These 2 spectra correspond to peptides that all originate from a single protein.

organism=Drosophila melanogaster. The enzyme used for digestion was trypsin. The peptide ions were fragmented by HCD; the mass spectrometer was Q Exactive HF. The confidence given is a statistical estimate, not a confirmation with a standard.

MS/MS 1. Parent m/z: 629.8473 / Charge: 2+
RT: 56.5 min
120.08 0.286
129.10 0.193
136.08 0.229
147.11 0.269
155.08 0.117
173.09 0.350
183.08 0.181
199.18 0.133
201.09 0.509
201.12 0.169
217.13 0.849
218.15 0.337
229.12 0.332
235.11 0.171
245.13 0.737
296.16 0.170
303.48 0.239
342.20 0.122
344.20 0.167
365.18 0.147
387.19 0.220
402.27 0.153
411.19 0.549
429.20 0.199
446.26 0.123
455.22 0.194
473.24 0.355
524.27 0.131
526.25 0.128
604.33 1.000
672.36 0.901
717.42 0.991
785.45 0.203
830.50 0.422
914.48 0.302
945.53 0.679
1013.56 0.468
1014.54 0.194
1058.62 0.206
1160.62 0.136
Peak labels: 147.11 y1 | 218.15 y2 | 402.27 y4 | 604.33 y6 | 717.42 y7 | 830.50 y8 | 945.53 y9 | 1058.62 y10 | 201.09 b2 | 429.20 b4 | 129.10 y1-H2O | 201.12 y2-NH3 | 183.08 b2-H2O | 296.16 b3-H2O | 411.19 b4-H2O | 524.27 b5-H2O | 173.09 a2 | 229.12 internal LN(+0.98) | 342.20 internal LN(+0.98)L | 387.19 internal ISDA
Proposed peptide: EALN(+0.98)LISDAIAK
Reliability: secure

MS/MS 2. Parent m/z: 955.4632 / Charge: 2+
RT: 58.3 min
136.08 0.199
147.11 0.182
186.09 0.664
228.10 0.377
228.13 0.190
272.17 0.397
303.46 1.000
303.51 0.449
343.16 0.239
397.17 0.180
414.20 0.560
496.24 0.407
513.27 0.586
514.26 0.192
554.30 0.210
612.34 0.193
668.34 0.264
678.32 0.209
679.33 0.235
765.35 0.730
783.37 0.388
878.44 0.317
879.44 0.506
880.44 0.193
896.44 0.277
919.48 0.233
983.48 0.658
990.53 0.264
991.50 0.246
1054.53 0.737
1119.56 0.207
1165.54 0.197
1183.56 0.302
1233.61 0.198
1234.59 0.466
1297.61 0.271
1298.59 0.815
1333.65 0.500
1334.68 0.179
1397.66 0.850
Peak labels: 147.11 y1 | 554.30 y4 | 668.34 y5 | 783.37 y6 | 896.44 y7 | 983.48 y8 | 1054.53 y9 | 1183.56 y10 | 1298.59 y11 | 1397.66 y12 | 186.09 b2 | 414.20 b4 | 513.27 b5 | 612.34 b6 | 878.44 y7-H2O | 919.48 y8-CH4SO | 990.53 y9-CH4SO | 1119.56 y10-CH4SO | 1234.59 y11-CH4SO | 1333.65 y12-CH4SO | 397.17 b4-NH3 | 496.24 b5-NH3 | 228.13 internal NL | 343.16 internal NLD
Proposed peptide: ANLDVVDQ(+0.98)ASIDNFM(+15.99)IK
Reliability: secure

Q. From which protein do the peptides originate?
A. Enolase (Eno, P15007).

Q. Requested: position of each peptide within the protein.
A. ANLDVVDQASIDNFMIK (147-163), EALNLISDAIAK (289-300).

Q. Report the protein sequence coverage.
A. Together they cover 29 out of 500 residues (6%).